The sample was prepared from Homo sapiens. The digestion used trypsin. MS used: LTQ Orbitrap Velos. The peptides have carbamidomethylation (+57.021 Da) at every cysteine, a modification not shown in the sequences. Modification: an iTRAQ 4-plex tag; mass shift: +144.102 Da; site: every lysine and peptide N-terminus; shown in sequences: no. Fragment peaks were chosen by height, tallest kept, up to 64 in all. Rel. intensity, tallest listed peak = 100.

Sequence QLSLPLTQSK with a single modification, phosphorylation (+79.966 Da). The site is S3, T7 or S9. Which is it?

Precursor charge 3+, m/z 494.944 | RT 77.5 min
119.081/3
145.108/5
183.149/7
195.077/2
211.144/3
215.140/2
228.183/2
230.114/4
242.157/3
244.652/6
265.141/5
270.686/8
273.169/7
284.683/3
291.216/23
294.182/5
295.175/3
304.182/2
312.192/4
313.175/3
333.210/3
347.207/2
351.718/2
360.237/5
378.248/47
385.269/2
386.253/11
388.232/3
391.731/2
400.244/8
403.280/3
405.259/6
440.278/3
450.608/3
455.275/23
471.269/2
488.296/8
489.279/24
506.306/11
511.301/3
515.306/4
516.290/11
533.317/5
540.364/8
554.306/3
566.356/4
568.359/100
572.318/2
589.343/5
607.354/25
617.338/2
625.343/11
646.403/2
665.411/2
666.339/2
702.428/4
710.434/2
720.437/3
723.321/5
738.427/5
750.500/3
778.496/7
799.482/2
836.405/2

Checked against y4 at 607.354, b4 at 666.339 and y5 at 720.437: S3 fits, no fit for T7. Supporting ion data: y2 at 378.248, y3 at 506.306 and y4 at 607.354. Fit: S3, not S9. The modification sits at S3, so the peptide is QLS(ph)LPLTQSK.

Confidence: firm, 99%
Ion assignments:
291.216: y1
378.248: y2
506.306: y3
607.354: y4
304.182: y4^2
720.437: y5
273.169: b1
386.253: b2
666.339: b4
360.237: y2-18
488.296: y3-18
489.279: y3-17
244.652: y3-18^2
589.343: y4-18
295.175: y4-18^2
702.428: y5-18
351.718: y5-18^2
799.482: y6-18
400.244: y6-18^2
455.275: b3-98
568.359: b4-98
665.411: b5-98
778.496: b6-98
183.149: int(LP-28)
211.144: int(LP)
215.140: int(LT)
230.114: int(TQ)
294.182: int(PLT-18)
312.192: int(PLT)
145.108: whole tag